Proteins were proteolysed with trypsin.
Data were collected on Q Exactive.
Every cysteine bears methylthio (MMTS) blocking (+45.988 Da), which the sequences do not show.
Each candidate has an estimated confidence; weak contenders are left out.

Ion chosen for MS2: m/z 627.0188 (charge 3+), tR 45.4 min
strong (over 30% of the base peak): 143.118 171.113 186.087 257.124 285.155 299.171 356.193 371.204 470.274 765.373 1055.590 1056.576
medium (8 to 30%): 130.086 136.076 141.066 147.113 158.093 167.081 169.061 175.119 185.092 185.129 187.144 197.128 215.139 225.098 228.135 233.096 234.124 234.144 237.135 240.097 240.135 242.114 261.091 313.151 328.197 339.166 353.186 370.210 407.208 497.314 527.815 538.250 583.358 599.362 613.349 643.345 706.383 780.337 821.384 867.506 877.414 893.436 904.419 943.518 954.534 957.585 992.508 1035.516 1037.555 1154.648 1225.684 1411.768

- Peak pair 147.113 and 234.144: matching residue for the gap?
  The spacing comes out at 87.031. That corresponds to serine (S), residue mass 87.032.

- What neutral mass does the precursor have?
  With 1.00728 as the proton mass, (m/z − 1.00728) × 3 = 1878.035 Da.

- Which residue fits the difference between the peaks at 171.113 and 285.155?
  A difference of 114.042 is observed; it matches asparagine (N), residue mass 114.043.

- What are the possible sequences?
  AVNALGQAVTSGNLLVHSK [99%]

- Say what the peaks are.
  y1-NH3+ 130.086; a2+ 143.118; y1+ 147.113; int(NA-CO) 158.093; b2+ 171.113; int(AL) 185.129; int(NA) 186.087; int(HS) 225.098; int(NL) 228.135; y2+ 234.144; int(VH) 237.135; int(GQA) 257.124; b3+ 285.155; int(NAL) 299.171; a4+ 328.197; b4-NH3+ 339.166; y3-H2O+ 353.186; b4+ 356.193; int(ALGQ) 370.210; y3+ 371.204; y4+ 470.274; y5+ 583.358; y12++ 613.349; y8+ 867.506; y9+ 954.534; y10+ 1055.590; y11+ 1154.648; y12+ 1225.684

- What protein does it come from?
  LOW QUALITY PROTEIN: titin (LOC103524768, A0A3Q0IN52), residues 1653 to 1671.

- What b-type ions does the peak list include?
  b2, b3 and b4.

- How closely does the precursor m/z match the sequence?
  theoretical_mz=627.0180; error=+1.2 ppm.